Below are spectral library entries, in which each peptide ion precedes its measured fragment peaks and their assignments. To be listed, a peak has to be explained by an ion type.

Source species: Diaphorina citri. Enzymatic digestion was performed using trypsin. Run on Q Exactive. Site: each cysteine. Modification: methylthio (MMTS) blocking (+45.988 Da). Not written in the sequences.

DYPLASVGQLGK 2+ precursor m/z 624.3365
759.434,100 <y8>
183.149,96 <PL-CO internal>
251.101,85 <a2>
485.289,75 <y10++>
211.144,52 <PL internal>
129.102,49 <y1-H2O>
136.076,40 <imm. Y>
688.395,37 <y7>
186.124,35 <y2-H2O>
872.516,35 <y9>
502.297,27 <y5>
282.181,26 <PLA internal>
204.134,21 <y2>
147.112,18 <y1>
969.564,16 <y10>
279.098,14 <b2>
130.086,11 <y1-NH3>
Est. probability: 99%